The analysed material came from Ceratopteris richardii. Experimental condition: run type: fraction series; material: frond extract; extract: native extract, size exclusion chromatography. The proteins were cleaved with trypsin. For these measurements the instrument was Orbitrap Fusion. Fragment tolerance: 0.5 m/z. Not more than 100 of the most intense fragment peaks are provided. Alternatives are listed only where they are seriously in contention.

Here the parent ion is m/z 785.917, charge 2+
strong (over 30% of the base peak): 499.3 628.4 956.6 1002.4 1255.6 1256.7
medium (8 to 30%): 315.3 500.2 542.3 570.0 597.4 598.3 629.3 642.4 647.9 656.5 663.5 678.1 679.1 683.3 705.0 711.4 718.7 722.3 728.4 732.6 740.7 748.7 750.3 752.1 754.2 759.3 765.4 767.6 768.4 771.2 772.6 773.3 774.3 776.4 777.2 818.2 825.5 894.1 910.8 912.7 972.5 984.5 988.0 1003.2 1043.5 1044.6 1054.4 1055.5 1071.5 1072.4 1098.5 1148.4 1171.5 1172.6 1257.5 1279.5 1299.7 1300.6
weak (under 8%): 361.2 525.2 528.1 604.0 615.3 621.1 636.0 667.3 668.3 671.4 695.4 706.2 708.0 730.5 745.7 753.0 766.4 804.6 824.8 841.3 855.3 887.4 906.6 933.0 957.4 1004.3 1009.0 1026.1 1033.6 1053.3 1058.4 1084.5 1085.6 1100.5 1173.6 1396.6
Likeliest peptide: GLEVESPIFQAQPR
Estimated confidence: fairly high, 90%
PTMs: none
Theoretical neutral mass: 1569.8151 Da
Share of listed intensity explained: 16%
Bonds covered: 9 of 13
Protein match: Amine oxidase domain-containing protein (KP509_18G017400, A0A8T2SR44)
Organism: Ceratopteris richardii
Observed mass: 1569.819 Da
Order not shown by the fragments: G1-V4, P7-I8
Ions assigned: y(8) = 956.6; y(9) = 1043.5; y(6)-H2O = 728.4; b(12) = 1299.7; y(10) = 1172.6; b(12) isotope = 1300.6; b(9) = 972.5; y(9) isotope = 1044.6; b(8) = 825.5; b(11) = 1171.5; b(6)-H2O = 597.4; b(6) = 615.3; b(10) = 1100.5; y(8) isotope = 957.4; b(5) = 528.1; b(13) = 1396.6; y(10) isotope = 1173.6